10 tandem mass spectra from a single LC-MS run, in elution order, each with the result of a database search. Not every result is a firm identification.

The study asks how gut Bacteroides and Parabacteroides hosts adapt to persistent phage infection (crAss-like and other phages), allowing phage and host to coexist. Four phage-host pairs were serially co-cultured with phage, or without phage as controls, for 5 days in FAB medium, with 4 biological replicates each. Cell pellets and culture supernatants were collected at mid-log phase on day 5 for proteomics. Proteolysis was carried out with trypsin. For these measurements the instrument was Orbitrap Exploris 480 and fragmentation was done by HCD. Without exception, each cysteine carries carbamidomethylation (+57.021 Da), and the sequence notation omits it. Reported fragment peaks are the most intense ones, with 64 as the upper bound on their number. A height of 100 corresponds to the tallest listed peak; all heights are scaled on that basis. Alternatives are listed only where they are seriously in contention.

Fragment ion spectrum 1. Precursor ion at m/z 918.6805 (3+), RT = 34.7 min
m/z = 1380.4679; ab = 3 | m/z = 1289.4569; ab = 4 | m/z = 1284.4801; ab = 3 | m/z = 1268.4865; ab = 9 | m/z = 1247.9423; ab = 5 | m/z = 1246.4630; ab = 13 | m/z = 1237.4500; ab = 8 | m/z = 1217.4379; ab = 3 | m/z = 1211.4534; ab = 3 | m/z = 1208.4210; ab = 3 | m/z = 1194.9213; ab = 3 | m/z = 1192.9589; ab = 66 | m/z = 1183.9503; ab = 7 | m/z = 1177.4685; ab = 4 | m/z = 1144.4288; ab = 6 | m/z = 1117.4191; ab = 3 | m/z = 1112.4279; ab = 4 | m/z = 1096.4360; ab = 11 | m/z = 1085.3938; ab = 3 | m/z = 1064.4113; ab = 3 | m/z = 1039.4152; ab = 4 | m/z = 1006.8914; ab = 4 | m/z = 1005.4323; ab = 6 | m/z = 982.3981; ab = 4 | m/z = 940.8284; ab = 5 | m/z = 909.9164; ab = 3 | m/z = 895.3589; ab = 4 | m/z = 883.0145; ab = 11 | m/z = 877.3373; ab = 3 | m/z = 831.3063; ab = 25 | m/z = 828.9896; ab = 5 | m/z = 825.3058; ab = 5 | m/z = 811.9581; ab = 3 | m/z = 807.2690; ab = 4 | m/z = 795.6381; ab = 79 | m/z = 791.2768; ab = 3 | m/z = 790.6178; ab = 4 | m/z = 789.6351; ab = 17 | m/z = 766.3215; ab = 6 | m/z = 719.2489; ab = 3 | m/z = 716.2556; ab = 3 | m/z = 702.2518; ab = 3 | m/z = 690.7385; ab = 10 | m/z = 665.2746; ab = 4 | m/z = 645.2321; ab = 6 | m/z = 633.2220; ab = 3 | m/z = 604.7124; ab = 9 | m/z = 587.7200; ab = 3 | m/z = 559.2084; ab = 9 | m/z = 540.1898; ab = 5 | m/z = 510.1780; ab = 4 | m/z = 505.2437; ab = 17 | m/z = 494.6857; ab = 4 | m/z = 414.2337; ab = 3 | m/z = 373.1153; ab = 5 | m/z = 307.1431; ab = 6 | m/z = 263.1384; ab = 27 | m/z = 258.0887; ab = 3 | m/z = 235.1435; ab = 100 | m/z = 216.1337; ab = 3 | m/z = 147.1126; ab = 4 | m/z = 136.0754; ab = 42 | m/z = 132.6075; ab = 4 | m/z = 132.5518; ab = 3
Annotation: nothing assigned
Putative peptide: not identified

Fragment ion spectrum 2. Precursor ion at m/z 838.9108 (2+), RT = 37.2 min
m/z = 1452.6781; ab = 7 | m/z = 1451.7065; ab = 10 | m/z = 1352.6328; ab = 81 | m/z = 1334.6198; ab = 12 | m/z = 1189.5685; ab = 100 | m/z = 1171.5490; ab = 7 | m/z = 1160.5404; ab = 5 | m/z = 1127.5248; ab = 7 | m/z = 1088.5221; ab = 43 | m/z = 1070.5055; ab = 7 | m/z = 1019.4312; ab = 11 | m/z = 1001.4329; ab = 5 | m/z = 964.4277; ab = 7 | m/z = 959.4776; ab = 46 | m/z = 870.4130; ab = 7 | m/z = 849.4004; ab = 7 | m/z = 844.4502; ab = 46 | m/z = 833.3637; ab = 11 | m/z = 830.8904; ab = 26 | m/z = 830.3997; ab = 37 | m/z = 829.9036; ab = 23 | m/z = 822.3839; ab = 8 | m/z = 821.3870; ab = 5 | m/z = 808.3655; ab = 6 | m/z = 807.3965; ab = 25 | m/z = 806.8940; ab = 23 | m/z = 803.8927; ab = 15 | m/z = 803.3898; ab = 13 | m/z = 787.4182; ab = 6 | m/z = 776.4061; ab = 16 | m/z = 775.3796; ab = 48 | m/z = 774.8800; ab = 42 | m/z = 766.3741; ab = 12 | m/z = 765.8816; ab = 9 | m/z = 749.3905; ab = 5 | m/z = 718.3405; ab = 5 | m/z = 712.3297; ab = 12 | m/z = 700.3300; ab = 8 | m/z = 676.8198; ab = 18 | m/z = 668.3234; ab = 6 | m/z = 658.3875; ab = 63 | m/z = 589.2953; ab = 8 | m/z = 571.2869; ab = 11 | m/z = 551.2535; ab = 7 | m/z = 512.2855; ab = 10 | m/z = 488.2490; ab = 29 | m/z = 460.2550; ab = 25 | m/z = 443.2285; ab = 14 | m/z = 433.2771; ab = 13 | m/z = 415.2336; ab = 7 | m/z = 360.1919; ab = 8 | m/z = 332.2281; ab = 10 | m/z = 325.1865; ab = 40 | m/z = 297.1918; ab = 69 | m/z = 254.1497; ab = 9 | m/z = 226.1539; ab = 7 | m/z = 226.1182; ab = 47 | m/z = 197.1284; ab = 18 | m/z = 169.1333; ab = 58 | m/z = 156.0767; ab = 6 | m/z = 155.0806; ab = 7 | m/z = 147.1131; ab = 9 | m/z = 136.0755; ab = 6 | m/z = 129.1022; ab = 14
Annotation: nothing assigned
Putative peptide: not identified

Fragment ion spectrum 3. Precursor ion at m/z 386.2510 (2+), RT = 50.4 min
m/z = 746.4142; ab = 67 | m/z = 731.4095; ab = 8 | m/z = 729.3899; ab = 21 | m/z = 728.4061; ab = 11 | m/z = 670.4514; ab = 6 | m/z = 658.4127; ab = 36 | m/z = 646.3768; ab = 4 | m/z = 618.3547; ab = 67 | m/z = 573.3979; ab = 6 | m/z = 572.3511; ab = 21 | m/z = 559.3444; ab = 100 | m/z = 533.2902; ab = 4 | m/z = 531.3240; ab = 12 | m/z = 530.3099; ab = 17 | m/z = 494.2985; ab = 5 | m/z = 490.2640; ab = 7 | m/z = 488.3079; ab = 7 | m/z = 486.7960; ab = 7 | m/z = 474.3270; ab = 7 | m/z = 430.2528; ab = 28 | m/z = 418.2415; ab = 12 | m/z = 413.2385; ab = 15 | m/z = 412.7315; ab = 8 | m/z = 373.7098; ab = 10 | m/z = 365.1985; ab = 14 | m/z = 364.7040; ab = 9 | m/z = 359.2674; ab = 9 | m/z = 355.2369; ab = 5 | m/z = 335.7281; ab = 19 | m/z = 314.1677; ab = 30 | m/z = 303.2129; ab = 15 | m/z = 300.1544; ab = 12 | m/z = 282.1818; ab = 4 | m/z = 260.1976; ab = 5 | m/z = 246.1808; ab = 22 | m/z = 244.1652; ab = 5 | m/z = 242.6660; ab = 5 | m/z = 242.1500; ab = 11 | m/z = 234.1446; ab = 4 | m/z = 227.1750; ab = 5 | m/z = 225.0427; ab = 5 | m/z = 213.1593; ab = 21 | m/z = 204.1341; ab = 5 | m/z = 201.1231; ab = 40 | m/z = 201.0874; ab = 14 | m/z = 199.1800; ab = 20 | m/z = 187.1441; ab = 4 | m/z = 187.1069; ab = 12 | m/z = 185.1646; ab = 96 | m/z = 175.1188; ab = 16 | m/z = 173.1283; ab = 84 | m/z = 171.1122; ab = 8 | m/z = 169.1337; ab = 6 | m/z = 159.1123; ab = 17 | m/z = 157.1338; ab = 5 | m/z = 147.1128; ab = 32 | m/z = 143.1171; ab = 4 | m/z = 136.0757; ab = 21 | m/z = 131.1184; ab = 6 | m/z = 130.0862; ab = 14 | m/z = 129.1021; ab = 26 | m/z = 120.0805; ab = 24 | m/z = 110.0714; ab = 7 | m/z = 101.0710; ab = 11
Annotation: 147.1128 -> y(1) +K, 246.1808 -> y(2) +V, 359.2674 -> y(3) +I, 488.3079 -> y(4) +E, 559.3444 -> y(5) +A, 658.4127 -> y(6) +V, 213.1593 -> b(2) +LV, 413.2385 -> b(4) +AE, 129.1021 -> y(1)-18, 130.0862 -> y(1)-17, 185.1646 -> a(2), 300.1544 -> VAE internal
Putative peptide: LVAEIVK
Estimated confidence: high
Alternatives: none
Precursor mass error: -3.6 ppm
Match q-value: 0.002
Likely also present: VSIIQSIDRK/3 at m/z 386.90, with 187.1069 -> b(2), 303.2129 -> y(2), 418.2415 -> y(3), 531.3240 -> y(4), 618.3547 -> y(5), 746.4142 -> y(6)

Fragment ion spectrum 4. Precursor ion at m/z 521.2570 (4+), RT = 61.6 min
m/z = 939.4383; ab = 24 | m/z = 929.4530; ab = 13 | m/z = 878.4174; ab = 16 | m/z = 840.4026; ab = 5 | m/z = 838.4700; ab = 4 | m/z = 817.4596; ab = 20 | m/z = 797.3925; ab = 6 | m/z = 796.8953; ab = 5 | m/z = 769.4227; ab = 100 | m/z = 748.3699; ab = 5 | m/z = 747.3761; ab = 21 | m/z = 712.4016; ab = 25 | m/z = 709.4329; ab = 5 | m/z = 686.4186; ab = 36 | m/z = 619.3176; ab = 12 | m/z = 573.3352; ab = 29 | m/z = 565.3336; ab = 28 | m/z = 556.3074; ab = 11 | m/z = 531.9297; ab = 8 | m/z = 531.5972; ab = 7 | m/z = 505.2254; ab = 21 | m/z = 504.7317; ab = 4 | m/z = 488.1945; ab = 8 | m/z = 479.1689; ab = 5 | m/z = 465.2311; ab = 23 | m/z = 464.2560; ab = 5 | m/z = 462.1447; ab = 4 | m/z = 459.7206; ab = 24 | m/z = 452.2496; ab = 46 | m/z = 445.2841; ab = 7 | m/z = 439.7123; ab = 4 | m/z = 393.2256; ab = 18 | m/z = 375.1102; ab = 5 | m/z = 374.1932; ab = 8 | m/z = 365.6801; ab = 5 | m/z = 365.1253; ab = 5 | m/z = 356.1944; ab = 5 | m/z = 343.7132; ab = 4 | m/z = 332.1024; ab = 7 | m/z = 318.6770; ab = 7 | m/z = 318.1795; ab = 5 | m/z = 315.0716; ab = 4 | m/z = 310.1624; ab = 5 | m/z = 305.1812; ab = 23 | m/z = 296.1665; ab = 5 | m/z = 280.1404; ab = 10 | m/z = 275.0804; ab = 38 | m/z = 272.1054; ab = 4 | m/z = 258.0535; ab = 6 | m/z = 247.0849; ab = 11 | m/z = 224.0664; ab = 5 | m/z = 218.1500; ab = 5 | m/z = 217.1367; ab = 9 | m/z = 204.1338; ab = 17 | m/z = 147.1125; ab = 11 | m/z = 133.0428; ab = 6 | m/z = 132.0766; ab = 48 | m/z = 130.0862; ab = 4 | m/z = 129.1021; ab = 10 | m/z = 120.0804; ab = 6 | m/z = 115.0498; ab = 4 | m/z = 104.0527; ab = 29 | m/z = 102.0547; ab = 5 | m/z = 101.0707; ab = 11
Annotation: 147.1125 -> y(1) +K, 204.1338 -> y(2) +G, 305.1812 -> y(3) +T, 878.4174 -> y(9), 439.7123 -> y(9)^2+, 505.2254 -> y(10)^2+ +M, 332.1024 -> b(3) +DTD, 129.1021 -> y(1)-18, 130.0862 -> y(1)-17, 464.2560 -> b(8)-18^2+, 101.0707 -> immonium Q, 104.0527 -> immonium M, 120.0804 -> immonium F
Putative peptide: DTDKLFKPQMSDGKADTGK
Estimated confidence: medium
Alternatives: none
Likely also present: AAHLPEQMIQNIAK/3 at m/z 521.95, with 218.1500 -> y(2), 280.1404 -> b(3), 393.2256 -> b(4), 573.3352 -> y(5), 619.3176 -> b(6), 686.4186 -> y(6), 747.3761 -> b(7), 817.4596 -> y(7)

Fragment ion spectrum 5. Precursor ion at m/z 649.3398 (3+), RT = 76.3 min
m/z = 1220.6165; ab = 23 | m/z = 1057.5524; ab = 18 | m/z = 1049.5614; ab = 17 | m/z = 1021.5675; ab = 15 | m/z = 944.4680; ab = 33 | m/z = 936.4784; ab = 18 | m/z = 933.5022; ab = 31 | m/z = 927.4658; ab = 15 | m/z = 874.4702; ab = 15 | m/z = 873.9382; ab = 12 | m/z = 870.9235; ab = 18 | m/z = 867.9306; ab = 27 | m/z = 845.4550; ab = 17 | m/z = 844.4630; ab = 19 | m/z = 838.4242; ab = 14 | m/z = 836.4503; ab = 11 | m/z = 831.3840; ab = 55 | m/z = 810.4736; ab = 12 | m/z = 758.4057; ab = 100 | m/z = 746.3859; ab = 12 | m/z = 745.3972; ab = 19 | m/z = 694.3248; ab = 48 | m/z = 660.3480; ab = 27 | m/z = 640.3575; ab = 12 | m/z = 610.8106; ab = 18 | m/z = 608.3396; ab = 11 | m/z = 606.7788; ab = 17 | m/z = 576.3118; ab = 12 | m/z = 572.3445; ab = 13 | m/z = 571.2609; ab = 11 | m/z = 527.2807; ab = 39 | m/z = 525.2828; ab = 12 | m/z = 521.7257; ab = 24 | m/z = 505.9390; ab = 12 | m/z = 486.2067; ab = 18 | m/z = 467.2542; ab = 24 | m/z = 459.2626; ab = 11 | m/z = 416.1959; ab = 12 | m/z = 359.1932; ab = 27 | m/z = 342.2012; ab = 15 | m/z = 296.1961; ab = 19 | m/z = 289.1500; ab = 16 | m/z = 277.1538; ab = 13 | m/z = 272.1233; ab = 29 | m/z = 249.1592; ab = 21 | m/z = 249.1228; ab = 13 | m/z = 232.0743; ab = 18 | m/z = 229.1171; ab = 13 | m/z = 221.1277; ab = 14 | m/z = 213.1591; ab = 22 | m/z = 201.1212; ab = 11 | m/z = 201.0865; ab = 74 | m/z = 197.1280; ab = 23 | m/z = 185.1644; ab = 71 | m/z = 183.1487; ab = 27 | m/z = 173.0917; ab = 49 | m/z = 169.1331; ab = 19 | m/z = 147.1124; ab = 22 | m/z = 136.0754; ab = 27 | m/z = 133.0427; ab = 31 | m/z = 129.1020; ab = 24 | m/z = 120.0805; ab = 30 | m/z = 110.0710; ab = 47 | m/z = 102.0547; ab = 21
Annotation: nothing assigned
Putative peptide: none found

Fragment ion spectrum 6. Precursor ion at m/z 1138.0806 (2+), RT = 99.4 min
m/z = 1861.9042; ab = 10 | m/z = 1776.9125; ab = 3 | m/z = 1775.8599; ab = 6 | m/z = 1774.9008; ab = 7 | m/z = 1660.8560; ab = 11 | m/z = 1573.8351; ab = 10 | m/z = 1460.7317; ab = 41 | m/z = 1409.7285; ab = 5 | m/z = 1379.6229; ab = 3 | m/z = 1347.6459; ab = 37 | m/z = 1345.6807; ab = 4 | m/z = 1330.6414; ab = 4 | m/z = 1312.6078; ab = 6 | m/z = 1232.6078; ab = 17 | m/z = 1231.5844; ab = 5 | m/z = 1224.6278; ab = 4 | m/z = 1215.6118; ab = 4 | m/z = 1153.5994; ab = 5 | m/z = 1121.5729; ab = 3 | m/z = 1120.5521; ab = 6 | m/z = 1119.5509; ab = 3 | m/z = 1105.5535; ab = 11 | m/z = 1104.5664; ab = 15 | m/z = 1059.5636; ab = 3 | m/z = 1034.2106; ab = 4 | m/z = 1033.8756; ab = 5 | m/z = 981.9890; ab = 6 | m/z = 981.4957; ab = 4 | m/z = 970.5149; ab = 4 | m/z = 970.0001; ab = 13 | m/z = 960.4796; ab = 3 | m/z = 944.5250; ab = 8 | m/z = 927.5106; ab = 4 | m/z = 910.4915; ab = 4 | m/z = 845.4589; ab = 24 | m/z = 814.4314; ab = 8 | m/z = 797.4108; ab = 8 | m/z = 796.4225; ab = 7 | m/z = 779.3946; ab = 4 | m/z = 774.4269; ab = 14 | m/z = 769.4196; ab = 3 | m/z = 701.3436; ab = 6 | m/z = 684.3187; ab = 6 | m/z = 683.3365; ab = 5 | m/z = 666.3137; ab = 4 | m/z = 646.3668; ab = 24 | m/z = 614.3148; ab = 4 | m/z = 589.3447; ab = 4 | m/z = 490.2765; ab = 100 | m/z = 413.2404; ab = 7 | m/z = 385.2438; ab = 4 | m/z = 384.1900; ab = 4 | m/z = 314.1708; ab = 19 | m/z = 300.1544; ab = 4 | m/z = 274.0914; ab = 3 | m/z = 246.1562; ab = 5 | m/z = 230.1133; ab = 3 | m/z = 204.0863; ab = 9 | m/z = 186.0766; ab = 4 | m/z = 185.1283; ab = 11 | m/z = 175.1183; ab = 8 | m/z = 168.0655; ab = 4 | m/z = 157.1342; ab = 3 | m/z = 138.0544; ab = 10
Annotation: nothing assigned
Putative peptide: none found

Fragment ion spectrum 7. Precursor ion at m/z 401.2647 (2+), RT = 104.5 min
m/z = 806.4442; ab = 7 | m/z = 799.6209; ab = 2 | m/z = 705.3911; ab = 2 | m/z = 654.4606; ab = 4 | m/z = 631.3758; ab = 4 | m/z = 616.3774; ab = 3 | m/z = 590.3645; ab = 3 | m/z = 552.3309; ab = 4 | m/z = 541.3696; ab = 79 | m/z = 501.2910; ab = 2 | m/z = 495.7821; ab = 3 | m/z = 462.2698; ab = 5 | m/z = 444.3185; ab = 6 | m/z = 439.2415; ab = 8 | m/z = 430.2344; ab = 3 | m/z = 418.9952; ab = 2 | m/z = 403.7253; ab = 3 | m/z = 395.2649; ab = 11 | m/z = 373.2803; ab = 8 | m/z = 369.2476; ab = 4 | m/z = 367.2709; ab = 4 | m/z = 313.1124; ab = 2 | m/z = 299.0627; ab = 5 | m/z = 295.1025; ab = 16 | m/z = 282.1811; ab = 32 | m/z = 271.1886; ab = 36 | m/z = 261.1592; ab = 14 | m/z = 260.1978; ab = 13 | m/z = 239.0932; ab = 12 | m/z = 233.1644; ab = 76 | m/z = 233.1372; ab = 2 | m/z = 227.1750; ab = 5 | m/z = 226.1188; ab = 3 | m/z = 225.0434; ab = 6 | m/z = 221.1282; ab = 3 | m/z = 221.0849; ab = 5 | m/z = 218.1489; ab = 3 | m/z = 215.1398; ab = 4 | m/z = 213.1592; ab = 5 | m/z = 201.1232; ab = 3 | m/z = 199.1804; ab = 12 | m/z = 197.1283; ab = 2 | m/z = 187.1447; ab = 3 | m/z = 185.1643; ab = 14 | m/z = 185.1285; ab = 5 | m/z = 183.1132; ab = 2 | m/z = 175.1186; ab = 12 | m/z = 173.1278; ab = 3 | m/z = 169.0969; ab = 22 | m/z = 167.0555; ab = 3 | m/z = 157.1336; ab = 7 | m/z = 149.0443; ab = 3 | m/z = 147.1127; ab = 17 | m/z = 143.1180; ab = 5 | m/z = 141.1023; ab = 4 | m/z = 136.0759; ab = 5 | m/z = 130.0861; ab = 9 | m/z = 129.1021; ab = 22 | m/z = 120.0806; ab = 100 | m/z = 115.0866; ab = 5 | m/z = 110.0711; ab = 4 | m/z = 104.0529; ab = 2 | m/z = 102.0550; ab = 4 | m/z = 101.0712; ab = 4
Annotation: 147.1127 -> y(1) +K, 260.1978 -> y(2) +L, 373.2803 -> y(3) +I, 444.3185 -> y(4) +A, 541.3696 -> y(5) +P, 271.1886 -> y(5)^2+, 654.4606 -> y(6) +L, 261.1592 -> b(2) +FL, 129.1021 -> y(1)-18, 130.0861 -> y(1)-17, 233.1644 -> a(2), 141.1023 -> PA-28 internal, 157.1336 -> AI-28 internal, 169.0969 -> PA internal, 185.1285 -> AI internal, 199.1804 -> IL-28 internal, 227.1750 -> IL internal, 282.1811 -> LPA internal, 395.2649 -> LPAI internal, 120.0806 -> immonium F
Putative peptide: FLPAILK
Estimated confidence: fairly high
Alternatives: none
Precursor mass error: -1.5 ppm
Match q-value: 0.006

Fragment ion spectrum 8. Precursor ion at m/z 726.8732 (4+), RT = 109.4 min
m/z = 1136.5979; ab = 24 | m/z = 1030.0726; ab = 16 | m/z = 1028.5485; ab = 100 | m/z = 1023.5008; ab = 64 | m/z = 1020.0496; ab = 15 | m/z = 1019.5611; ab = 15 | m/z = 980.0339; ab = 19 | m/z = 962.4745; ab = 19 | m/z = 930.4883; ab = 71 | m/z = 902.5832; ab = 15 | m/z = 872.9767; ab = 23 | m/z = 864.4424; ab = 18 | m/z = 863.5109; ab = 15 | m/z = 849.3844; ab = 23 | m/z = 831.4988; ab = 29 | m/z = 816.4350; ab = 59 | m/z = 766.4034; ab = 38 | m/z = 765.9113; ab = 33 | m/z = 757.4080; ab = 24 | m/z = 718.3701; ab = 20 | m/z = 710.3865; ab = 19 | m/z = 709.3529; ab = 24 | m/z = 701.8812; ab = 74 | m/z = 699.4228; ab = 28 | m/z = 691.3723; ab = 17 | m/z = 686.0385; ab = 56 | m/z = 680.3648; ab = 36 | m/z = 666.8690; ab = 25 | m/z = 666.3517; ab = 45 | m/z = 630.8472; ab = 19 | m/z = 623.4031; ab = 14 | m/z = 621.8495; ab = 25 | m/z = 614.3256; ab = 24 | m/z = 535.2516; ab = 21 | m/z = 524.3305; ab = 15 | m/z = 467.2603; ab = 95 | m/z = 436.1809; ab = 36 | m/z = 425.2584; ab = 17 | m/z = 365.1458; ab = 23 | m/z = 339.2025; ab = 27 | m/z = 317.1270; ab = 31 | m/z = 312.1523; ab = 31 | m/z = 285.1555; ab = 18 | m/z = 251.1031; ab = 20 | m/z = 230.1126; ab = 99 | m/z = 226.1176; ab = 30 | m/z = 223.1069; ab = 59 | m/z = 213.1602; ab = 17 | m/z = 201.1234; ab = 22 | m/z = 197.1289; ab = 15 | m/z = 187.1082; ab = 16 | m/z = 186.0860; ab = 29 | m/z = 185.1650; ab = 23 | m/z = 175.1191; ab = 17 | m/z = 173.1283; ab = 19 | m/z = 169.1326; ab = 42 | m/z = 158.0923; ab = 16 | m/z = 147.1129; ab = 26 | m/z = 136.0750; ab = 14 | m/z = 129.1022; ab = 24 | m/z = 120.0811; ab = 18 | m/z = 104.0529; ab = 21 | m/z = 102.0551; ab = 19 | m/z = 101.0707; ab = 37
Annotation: nothing assigned
Putative peptide: no reliable match

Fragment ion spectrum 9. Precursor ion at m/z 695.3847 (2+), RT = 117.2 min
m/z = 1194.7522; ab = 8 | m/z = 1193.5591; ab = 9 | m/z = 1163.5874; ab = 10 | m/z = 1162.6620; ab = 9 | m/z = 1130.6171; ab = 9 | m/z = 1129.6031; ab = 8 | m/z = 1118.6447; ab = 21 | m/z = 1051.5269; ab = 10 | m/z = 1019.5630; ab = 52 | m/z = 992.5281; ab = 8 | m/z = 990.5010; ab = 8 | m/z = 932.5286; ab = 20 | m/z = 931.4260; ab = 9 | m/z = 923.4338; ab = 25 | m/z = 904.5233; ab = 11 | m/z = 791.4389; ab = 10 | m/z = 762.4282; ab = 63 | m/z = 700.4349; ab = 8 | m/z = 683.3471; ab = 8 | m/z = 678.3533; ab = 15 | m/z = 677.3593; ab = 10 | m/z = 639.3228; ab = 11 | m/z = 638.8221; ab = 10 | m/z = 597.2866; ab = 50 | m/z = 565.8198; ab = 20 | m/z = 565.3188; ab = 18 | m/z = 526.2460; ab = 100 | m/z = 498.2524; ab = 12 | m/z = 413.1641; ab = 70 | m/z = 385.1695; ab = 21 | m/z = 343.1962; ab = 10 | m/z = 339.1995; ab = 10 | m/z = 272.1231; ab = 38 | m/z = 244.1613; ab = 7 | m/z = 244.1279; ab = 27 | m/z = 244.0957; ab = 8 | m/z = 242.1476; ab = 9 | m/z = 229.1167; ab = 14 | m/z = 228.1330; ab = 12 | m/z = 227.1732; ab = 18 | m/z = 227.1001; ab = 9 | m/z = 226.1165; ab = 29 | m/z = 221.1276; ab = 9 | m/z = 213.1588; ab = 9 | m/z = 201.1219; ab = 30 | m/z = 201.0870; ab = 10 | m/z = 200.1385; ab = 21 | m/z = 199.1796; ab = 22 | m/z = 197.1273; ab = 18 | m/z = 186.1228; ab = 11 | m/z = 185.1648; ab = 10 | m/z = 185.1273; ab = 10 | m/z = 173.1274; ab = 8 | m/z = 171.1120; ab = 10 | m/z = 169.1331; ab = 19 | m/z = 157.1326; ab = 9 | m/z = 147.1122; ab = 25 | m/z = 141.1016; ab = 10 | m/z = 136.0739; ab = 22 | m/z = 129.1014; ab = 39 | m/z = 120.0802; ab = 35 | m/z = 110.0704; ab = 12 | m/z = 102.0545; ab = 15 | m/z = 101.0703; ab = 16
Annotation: 762.4282 -> y(6), 932.5286 -> y(8) +GL, 1019.5630 -> y(9) +S, 1118.6447 -> y(10) +V, 272.1231 -> b(3) +DGV, 244.1279 -> a(3), 343.1962 -> GVVS internal, 120.0802 -> immonium F
Putative peptide: DGVVSGLPIFMVR
Estimated confidence: medium
Alternatives: none

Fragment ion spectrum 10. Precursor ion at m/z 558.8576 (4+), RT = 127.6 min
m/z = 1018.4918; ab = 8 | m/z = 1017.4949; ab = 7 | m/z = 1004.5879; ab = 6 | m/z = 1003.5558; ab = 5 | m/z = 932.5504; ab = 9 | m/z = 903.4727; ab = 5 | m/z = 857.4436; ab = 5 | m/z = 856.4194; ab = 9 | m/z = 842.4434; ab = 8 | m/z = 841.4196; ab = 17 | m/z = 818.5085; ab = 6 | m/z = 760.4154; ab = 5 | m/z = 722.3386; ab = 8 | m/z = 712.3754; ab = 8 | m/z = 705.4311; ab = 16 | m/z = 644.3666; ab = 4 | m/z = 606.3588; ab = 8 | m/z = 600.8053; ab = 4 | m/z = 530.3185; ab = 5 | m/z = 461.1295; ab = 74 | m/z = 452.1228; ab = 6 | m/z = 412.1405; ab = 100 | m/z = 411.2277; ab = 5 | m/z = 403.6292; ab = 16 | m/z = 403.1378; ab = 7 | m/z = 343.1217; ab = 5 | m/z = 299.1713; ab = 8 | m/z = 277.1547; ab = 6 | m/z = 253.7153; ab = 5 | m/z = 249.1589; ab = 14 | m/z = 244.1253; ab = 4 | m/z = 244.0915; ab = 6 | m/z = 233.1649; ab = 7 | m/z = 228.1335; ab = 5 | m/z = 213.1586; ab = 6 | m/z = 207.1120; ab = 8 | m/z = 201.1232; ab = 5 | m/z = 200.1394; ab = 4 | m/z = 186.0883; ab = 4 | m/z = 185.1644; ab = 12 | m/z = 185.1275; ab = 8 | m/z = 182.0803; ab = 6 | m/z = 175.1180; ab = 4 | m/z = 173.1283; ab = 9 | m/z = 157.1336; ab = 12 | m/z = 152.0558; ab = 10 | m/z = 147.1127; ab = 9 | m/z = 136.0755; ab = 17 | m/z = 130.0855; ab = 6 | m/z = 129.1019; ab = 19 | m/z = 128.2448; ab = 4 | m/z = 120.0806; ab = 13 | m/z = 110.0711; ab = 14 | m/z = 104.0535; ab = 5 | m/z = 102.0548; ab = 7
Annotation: nothing assigned
Putative peptide: not identified